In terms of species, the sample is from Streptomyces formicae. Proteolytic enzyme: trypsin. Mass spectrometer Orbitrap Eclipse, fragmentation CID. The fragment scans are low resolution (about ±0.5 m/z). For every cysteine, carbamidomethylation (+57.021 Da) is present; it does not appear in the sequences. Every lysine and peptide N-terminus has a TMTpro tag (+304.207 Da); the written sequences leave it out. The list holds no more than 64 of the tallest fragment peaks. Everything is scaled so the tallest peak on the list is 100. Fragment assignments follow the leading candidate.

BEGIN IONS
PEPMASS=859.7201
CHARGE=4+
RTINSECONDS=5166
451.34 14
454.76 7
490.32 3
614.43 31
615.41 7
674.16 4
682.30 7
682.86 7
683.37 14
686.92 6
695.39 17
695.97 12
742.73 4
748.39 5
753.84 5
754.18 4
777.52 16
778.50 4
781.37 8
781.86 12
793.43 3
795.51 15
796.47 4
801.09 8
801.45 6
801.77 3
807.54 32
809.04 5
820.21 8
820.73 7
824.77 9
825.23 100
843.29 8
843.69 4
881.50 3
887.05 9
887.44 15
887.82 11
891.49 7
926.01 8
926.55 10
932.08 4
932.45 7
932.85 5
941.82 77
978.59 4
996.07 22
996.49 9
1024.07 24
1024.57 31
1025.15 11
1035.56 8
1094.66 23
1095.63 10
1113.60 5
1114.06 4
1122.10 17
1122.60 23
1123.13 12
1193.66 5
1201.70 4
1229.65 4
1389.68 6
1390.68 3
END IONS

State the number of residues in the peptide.
Peptide length = 26 residues.

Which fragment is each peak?
y1	451.34
y2	614.43
y3	777.52
y4	891.49
y5	978.59
y6	1035.56
y10	1389.68
y10 2+	695.39
y12 2+	793.43
y18 2+	1122.60
y19 3+	781.86
b3	682.30
b4	795.51
b7	1094.66
b8	1193.66
b12 2+	809.04
b14 2+	926.01
b16 2+	1024.57
b16 3+	683.37
b23 3+	887.44
b24 3+	941.82
b25 3+	996.07
y2 isotope	615.41
y3 isotope	778.50
b4 isotope	796.47
b7 isotope	1095.63
y10 isotope	1390.68

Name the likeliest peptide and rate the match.
YDVLLADVPGIRPHPVPDAAGSNYYK (prob. 0.99)

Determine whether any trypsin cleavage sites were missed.
It has none.